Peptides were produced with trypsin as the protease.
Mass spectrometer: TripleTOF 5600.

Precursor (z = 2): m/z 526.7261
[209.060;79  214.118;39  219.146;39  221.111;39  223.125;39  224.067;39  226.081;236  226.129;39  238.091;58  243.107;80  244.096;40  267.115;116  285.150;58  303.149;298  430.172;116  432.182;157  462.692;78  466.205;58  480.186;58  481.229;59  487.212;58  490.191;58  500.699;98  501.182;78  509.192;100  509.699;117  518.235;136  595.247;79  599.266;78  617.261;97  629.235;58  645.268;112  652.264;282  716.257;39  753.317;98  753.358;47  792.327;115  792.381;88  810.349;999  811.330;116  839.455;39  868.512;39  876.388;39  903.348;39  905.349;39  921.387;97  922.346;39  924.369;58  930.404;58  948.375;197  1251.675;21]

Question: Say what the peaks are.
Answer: 303.149 y2 +HF | 432.182 y3 +E | 595.247 y4 +Y | 652.264 y5 +G | 753.317 y6 +T | 810.349 y7 +G | 243.107 b2 +NQ | 792.327 y7-H2O | 921.387 y8-NH3 | 226.081 b2-NH3 | 430.172 internal-YEH

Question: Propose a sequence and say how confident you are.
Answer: NQGTGYEHF
Match confidence: 99%

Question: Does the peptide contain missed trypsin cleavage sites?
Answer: Missed sites: 0.

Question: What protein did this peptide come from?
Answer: Lysosomal-associated membrane protein 2 (A0A8K9V9Z2), residues 426 to 434.

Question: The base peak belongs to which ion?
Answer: mz=810.349; ion=y7; description=the last 7 residues (GTGYEHF), charge 1+